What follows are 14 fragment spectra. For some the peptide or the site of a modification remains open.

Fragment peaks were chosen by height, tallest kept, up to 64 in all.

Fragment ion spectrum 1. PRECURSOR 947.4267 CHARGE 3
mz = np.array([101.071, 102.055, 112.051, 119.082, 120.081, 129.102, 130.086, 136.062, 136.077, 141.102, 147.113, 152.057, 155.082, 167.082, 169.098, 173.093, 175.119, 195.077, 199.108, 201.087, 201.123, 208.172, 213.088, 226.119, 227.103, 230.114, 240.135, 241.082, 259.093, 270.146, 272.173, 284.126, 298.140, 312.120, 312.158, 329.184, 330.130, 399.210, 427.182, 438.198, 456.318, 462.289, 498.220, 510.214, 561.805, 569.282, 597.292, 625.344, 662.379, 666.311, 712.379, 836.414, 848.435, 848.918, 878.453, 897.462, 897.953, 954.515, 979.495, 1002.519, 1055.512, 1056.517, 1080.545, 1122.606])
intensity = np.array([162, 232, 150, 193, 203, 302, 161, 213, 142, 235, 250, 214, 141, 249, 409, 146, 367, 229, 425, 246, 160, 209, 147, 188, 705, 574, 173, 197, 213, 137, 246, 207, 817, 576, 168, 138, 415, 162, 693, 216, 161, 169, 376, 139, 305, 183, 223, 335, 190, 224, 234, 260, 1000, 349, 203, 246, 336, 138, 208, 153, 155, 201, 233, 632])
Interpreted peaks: y1 147.113, y4 462.289, y6 662.379, y8 878.453, y9 979.495, y10 1080.545, b2 259.093, b3 330.130, b5 498.220, y1-H2O 129.102, y1-NH3 130.086, b2-H2O 241.082, b3-H2O 312.120, a1 102.055
Rank 1: EEAAPAEEAVS(+79.97)VAPEAETTSEAETTLK (leaning) or EEAAPAEEAVSVAPEAET(+79.97)TSEAETTLK (doubtful)
Species: Neurospora crassa

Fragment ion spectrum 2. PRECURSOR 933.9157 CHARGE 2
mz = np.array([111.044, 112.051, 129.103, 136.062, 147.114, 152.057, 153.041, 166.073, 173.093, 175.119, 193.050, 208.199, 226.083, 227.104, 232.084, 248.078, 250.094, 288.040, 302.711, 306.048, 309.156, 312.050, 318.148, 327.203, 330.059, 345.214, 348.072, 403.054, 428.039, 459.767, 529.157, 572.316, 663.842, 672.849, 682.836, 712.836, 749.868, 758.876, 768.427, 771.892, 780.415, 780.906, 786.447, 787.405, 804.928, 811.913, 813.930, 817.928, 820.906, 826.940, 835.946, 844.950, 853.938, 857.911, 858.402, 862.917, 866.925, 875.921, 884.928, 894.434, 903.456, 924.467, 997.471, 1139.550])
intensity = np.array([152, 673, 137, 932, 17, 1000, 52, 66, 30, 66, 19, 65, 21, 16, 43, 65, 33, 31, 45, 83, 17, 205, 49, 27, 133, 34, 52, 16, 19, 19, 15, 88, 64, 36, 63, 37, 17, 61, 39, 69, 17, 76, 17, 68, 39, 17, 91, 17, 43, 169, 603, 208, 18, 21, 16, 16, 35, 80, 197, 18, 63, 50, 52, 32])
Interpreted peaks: y1 175.119, y6 572.316, y8 787.405, y9 924.467, y11 1139.550, y13^2+ 682.836, precursor-H3PO4^2+ 884.928
Rank 1: FSST(+79.97)PQSQHSQPASAAR (tentative) or FS(+79.97)STPQSQHSQPASAAR (doubtful) or FSS(+79.97)TPQSQHSQPASAAR (doubtful)
Species: Neurospora crassa

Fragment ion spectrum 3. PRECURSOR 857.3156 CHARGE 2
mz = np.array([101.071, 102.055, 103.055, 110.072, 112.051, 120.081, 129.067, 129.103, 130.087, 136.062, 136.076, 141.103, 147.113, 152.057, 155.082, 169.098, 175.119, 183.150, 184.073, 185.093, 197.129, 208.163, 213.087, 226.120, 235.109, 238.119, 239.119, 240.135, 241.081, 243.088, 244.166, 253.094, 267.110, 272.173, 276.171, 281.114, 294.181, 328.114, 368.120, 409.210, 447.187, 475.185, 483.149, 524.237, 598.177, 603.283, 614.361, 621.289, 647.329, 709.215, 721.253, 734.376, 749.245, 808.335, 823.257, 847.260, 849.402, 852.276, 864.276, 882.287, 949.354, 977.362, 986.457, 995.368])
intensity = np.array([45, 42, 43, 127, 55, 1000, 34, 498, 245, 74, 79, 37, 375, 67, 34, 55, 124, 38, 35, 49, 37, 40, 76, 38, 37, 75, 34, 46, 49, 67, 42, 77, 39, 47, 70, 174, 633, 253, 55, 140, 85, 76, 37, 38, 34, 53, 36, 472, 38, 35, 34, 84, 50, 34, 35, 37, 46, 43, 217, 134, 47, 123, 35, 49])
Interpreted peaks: y1 147.113, y2 294.181, y3 409.210, y4 524.237, y5 621.289, y6 734.376, y7 849.402, y8 986.457, y1-H2O 129.103, y1-NH3 130.087, y2-H2O 276.171, y5-H2O 603.283, b8-H3PO4 882.287, b9-H3PO4 995.368, precursor-H3PO4^2+ 808.335, int. PD-CO 185.093, int. PD 213.087, int. DH 253.094, int. PDD 328.114, int. DDH 368.120, int. PDDF 475.185, int. DDDH 483.149, imm. Q 101.071, imm. H 110.072, imm. F 120.081
Rank 1: S(+79.97)SQDDDHDIPDDFK (leaning) or SS(+79.97)QDDDHDIPDDFK (doubtful)
Species: Neurospora crassa

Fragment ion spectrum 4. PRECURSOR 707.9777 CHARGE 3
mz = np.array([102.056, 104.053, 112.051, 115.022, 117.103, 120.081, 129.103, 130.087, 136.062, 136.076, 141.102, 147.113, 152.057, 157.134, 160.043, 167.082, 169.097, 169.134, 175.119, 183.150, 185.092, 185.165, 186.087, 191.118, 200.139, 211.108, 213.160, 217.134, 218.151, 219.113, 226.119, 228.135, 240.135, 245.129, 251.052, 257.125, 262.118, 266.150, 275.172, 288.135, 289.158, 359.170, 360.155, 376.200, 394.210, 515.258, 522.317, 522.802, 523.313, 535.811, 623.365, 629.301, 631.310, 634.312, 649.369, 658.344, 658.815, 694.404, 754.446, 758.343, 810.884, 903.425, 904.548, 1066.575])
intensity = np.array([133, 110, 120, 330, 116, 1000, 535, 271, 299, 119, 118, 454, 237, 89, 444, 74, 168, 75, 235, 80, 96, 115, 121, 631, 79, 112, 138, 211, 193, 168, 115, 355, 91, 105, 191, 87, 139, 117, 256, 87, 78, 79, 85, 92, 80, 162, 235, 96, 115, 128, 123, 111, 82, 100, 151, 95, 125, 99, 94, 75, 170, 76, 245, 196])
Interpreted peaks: y1 147.113, y2 218.151, y3 275.172, b2 219.113, y1-H2O 129.103, y1-NH3 130.087, y2-H2O 200.139, y13-H3PO4^2+ 631.310, y16-H3PO4^2+ 810.884, y19-H3PO4^2+ 903.425, a2 191.118, int. GGA 186.087, int. GAP 226.119, int. VGA 228.135, int. FGG 262.118, int. SDR 359.170, int. PFD 360.155, imm. F 120.081
Rank 1: AFGGAPFDGSDRSQTS(+79.97)SVGAK (doubtful) or AFGGAPFDGSDRSQT(+79.97)SSVGAK (doubtful) or AFGGAPFDGSDRSQTSS(+79.97)VGAK (doubtful) or AFGGAPFDGSDRS(+79.97)QTSSVGAK (doubtful)

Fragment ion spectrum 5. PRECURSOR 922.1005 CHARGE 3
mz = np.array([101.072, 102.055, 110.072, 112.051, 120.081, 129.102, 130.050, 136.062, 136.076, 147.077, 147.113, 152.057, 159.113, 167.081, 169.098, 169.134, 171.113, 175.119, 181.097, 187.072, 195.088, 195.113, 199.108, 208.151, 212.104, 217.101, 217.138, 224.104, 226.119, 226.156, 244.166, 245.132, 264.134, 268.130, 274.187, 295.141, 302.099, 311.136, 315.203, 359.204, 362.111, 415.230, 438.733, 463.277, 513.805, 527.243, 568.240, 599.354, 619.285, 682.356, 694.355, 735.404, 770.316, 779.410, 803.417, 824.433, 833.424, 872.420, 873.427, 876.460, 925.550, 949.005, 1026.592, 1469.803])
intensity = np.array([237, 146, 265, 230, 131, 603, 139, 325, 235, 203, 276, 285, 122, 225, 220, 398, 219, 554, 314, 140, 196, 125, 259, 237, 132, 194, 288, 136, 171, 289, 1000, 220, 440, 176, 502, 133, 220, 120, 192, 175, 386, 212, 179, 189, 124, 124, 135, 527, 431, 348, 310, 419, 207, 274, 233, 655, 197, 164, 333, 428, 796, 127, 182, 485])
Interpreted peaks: y1 175.119, y2 274.187, y5 599.354, y8 925.550, y8^2+ 463.277, y9 1026.592, y9^2+ 513.805, y14 1469.803, y14^2+ 735.404, y19^2+ 949.005, b2-CH4SO 181.097, b8-H3PO4 770.316, a2 217.101, imm. Q 101.072, imm. E 102.055
Rank 1: M(+15.99)PPSQSGS(+79.97)PGSSVPTSSATPTKPVEVR (tentative) or M(+15.99)PPSQS(+79.97)GSPGSSVPTSSATPTKPVEVR (doubtful) or M(+15.99)PPS(+79.97)QSGSPGSSVPTSSATPTKPVEVR (doubtful)
Species: Neurospora crassa

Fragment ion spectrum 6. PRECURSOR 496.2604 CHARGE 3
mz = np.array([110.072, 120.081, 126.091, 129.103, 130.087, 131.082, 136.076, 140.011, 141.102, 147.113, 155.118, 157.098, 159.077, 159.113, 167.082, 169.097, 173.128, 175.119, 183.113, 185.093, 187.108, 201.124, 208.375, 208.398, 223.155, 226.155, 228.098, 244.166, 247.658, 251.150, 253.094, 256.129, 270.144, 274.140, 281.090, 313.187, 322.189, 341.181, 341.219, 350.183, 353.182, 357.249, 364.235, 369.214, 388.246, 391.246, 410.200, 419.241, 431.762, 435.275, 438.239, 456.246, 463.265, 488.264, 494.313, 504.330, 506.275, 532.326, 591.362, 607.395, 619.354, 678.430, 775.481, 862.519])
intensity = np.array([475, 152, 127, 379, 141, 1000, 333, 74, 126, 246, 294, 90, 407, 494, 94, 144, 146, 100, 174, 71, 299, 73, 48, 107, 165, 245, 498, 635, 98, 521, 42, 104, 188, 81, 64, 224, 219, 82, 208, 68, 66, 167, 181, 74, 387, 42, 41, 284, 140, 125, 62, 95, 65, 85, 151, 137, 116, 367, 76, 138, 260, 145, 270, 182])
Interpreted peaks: y1 147.113, y2 244.166, y3 357.249, y4 494.313, y4^2+ 247.658, y5 607.395, y6 678.430, y7 775.481, y7^2+ 388.246, y8 862.519, y8^2+ 431.762, b2 159.077, y1-H2O 129.103, y1-NH3 130.087, y2-H2O 226.155, b3-H3PO4 228.098, b4-H3PO4 341.181, a2 131.082, int. PA-CO 141.102, int. SP-CO 157.098, int. SV-CO 159.113, int. SP-H2O 167.082, int. PA 169.097, int. LS-CO 173.128, int. LS-H2O 183.113, int. SP 185.093, int. SV 187.108, int. LS 201.124, int. LH-CO 223.155, int. LH 251.150, int. S(+79.97)L-CO 253.094, int. SPA 256.129, int. SVS 274.140, int. S(+79.97)L 281.090, int. ALH 322.189, int. LHL 364.235, int. SPAL 369.214, int. PALH 419.241, int. ALHL 435.275, int. PALHL 532.326, imm. H 110.072
Rank 1: SAS(+79.97)LSVSPALHLPK (leaning) or SASLS(+79.97)VSPALHLPK (doubtful)
Species: Neurospora crassa

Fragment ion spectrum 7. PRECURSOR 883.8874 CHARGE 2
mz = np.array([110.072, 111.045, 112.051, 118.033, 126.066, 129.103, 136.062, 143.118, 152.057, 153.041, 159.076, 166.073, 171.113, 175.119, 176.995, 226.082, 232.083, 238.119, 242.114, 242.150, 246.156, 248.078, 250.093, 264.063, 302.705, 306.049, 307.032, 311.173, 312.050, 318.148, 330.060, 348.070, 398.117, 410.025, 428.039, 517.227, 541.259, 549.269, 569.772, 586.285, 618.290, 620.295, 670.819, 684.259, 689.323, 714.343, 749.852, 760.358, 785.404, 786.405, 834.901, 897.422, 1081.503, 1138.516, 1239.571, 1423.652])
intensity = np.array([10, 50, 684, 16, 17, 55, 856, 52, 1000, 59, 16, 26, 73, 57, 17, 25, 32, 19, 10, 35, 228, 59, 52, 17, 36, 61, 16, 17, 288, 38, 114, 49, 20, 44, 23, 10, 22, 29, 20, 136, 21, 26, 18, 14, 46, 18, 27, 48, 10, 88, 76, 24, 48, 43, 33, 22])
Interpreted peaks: y1 175.119, y2 246.156, b2 171.113, b3 242.150, y6-H3PO4 618.290, y7-H3PO4 689.323, y8-H3PO4 760.358, y9-H3PO4 897.422, y11-H3PO4 1081.503, y11-H3PO4^2+ 541.259, y12-H3PO4 1138.516, y13-H3PO4 1239.571, y13-H3PO4^2+ 620.295, y14-H3PO4^2+ 670.819, y16-H3PO4^2+ 749.852, b4-H2O 311.173, b16-H3PO4 1423.652, a2 143.118, precursor-H3PO4^2+ 834.901, int. GPS 242.114, imm. H 110.072
Rank 1: AVASTTGPSHAAS(+79.97)TSDAR (fairly confident)
Formula: C67H112N23O31P
Intensity explained: 19%
Backbone bonds with an ion: 4 of 17
Species: Neurospora crassa

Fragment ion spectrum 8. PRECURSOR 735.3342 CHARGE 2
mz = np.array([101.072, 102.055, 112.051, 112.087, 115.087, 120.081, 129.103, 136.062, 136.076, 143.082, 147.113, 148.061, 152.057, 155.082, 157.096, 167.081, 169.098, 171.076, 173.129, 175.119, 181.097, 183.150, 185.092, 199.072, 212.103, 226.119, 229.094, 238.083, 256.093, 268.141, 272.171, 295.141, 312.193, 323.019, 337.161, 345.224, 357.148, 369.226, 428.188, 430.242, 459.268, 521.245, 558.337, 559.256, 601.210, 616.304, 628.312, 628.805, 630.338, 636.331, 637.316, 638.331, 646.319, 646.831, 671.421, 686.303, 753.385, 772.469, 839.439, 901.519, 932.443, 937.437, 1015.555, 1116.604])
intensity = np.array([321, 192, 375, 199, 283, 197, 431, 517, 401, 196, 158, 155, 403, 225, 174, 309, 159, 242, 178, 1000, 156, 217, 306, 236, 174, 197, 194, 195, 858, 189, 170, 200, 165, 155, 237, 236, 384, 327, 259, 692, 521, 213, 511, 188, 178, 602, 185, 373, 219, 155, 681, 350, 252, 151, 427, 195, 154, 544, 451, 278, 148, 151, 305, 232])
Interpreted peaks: y1 175.119, y3 345.224, y4 459.268, y5 558.337, y6 671.421, y7 772.469, y8 901.519, y9 1015.555, y10 1116.604, b2-H3PO4 199.072, b3-H3PO4 256.093, imm. E 102.055, imm. R-NH3 112.087
Rank 1: S(+79.97)EGTNETLVNGIR (confident)
Formula: C56H97N18O26P
Intensity explained: 29%
Backbone bonds with an ion: 9 of 12
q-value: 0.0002
Species: Neurospora crassa

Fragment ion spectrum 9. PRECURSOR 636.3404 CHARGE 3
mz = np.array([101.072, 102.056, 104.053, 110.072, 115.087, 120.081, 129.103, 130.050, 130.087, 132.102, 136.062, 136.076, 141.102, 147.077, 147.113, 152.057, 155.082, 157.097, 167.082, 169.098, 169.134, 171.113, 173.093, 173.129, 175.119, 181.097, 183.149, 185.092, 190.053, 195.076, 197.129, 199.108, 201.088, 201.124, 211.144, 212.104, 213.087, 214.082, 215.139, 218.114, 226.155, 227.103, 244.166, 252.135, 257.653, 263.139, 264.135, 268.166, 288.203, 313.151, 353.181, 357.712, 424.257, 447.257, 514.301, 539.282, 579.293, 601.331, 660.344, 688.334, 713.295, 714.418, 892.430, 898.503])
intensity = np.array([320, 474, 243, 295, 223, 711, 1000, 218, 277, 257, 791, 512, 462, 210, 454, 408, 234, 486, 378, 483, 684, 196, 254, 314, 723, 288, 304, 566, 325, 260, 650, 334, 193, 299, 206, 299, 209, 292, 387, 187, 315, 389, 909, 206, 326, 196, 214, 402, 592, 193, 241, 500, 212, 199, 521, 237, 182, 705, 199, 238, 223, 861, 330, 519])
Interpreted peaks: y1 147.113, y4 447.257, y7 714.418, y7^2+ 357.712, y9 898.503, y1-H2O 129.103, y1-NH3 130.087, y2-NH3 201.124, b2-NH3^2+ 120.081, b8-H2O 892.430, imm. Q 101.072
Rank 1: VRSLS(+79.97)TSVVPSPAVTQAK (doubtful) or VRS(+79.97)LSTSVVPSPAVTQAK (doubtful) or VRSLSTS(+79.97)VVPSPAVTQAK (doubtful) or VRSLST(+79.97)SVVPSPAVTQAK (doubtful)

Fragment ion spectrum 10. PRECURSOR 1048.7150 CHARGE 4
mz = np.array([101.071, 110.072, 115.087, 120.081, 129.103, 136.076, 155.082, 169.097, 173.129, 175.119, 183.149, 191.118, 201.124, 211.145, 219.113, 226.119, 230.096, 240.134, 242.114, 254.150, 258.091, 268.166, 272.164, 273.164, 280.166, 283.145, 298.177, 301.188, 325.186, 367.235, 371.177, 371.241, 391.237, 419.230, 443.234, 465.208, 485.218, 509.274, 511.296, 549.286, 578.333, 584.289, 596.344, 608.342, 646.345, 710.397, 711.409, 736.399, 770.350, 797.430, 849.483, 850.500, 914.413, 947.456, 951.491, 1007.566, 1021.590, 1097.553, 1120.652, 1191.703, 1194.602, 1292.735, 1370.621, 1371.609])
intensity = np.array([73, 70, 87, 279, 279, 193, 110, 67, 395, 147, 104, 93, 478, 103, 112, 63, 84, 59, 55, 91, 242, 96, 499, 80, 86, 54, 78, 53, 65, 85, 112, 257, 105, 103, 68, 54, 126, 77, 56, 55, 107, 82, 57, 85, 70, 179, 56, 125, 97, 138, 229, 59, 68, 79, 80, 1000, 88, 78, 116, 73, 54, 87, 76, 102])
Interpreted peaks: y10 1097.553, y10^2+ 549.286, y11 1194.602, y12^2+ 646.345, y1-H2O 129.103, y8-H2O^2+ 443.234, imm. Q 101.071, imm. H 110.072, imm. F 120.081
Rank 1: (-17.03)-QSVHQDAFDVHS(+79.97)PTGEIPM(+15.99)QNFQNGGPPPPPVASSWEK (doubtful) or (-17.03)-QS(+79.97)VHQDAFDVHSPTGEIPM(+15.99)QNFQNGGPPPPPVASSWEK (doubtful)

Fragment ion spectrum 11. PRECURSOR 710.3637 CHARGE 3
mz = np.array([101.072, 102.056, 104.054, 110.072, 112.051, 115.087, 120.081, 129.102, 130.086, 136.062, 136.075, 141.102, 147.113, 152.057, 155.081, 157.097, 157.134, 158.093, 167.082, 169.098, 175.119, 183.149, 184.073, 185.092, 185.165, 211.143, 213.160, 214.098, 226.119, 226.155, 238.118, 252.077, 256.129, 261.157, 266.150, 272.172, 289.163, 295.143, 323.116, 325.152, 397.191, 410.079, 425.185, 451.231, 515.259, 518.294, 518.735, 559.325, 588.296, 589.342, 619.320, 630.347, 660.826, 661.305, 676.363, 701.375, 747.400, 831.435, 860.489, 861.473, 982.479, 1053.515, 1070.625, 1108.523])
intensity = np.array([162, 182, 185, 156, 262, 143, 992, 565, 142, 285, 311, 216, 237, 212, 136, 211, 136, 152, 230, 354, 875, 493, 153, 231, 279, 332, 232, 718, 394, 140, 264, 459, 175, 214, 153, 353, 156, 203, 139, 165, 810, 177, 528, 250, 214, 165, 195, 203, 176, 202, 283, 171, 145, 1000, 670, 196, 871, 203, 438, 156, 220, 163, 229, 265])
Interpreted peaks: y1 175.119, y4 518.294, y6 676.363, y7 747.400, y8 860.489, y10 1070.625, b2 157.097, y1-NH3 158.093, b3-H3PO4 226.119, b5-H3PO4 451.231, b7-H3PO4 619.320, a2 129.102, int. APS-H2O 238.118, int. APS 256.129, int. PAP 266.150, imm. Q 101.072, imm. E 102.056
Rank 1: GVS(+79.97)PQPAPSASPLLASATIER (fairly confident)
Formula: C89H150N25O33P
Intensity explained: 31%
Backbone bonds with an ion: 7 of 20
Species: Neurospora crassa

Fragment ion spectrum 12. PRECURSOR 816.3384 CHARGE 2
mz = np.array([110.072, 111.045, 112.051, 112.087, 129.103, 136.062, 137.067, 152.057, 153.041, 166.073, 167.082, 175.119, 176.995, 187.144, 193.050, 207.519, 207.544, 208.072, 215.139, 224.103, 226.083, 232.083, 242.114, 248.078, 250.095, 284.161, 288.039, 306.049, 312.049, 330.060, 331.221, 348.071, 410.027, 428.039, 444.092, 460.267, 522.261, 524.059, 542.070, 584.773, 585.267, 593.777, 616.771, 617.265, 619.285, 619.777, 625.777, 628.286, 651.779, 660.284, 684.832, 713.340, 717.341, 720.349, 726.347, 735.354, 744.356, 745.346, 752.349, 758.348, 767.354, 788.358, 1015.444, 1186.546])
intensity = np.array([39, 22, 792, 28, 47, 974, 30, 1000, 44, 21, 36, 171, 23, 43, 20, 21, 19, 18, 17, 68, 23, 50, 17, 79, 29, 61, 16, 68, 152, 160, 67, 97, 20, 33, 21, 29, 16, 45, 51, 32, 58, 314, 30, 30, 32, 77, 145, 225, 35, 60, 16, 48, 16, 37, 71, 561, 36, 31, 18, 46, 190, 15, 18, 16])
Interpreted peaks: y1 175.119, y2 331.221, y3 460.267, y11^2+ 625.777, b2 215.139, y6-NH3 788.358, y11-CH4SO 1186.546, y11-CH4SO^2+ 593.777, y11-H2O^2+ 616.771, y11-NH3^2+ 617.265, y12-H3PO4^2+ 660.284, b3-H3PO4 284.161, a2 187.144, precursor-H3PO4^2+ 767.354, imm. R-NH3 112.087
Rank 1: TLS(+79.97)PGSGM(+15.99)SEEERR (leaning) or TLSPGS(+79.97)GM(+15.99)SEEERR (doubtful)
Species: Neurospora crassa

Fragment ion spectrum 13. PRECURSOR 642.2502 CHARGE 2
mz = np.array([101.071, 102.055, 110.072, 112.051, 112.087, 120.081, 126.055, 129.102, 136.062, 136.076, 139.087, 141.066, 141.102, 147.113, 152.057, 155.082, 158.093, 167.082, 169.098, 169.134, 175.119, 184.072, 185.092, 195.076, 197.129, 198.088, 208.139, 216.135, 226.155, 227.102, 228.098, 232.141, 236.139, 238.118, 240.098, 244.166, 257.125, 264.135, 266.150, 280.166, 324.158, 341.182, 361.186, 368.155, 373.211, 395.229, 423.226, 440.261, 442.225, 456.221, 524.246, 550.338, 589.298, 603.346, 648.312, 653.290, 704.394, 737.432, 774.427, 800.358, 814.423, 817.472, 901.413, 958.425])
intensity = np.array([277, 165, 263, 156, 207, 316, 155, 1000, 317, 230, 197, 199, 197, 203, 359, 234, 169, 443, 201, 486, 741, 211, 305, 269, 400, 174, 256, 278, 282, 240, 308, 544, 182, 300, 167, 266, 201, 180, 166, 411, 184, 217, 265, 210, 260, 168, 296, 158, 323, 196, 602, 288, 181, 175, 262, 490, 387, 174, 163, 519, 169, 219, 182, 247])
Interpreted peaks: y1 175.119, y2 232.141, y3 361.186, y4 524.246, y5 653.290, y6 800.358, y7 901.413, y8 958.425, y1-NH3 158.093, b3-H3PO4 228.098, imm. E 102.055, imm. R-NH3 112.087, imm. F 120.081, imm. Y 136.076
Rank 1: SGT(+79.97)GTFEYEGR (tentative) or S(+79.97)GTGTFEYEGR (tentative)
Species: Neurospora crassa

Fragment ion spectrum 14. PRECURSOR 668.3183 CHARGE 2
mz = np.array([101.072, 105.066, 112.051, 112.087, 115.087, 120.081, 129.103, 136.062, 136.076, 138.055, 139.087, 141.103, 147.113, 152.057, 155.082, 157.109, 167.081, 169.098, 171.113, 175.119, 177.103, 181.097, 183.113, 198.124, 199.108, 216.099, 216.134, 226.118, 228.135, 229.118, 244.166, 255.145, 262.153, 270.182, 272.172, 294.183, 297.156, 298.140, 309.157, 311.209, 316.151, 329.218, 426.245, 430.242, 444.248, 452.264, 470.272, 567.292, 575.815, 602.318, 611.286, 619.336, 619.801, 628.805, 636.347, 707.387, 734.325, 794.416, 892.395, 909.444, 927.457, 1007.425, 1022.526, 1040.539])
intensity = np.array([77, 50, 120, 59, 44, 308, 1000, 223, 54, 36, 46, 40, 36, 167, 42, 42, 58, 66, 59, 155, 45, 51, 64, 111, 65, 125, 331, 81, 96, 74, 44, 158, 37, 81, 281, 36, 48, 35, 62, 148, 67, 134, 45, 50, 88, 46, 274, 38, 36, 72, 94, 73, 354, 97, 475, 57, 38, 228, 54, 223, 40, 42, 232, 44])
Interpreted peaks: y1 175.119, y2 272.172, y4 470.272, y6 734.325, y8 892.395, y9 1007.425, b2 216.134, b3 329.218, b4 444.248, b6 602.318, y1-H2O 157.109, y2-NH3 255.145, y4-H2O 452.264, y6-H3PO4 636.347, y7-H3PO4 707.387, y8-H3PO4 794.416, y9-H3PO4 909.444, y10-H3PO4 1022.526, y11-H3PO4^2+ 575.815, b2-H2O 198.124, b2-NH3 199.108, b3-H2O 311.209, precursor-H3PO4^2+ 619.336, int. AP-CO 141.103, int. AP 169.098, int. LD 229.118, int. LDS-H2O 298.140, int. LDS 316.151, imm. R-NH3 112.087
Rank 1: SKLDSAPS(+79.97)PTPR (confident)
Formula: C53H91N16O22P
Intensity explained: 49%
Backbone bonds with an ion: 7 of 11
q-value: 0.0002
Species: Neurospora crassa

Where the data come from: In terms of species, the sample is from Neurospora crassa. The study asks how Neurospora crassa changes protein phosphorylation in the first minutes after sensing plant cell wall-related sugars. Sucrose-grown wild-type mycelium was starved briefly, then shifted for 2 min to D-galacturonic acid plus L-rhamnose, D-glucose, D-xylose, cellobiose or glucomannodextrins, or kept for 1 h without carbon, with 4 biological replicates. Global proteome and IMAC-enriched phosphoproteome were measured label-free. Mycelia lysed, reduced, alkylated, trypsin digested, C18 desalted; 200 µg peptides enriched for phosphopeptides by Fe3+-NTA IMAC; label-free LC-MS/MS on Q Exactive (HF) for global and phospho-proteome. The protease here was trypsin.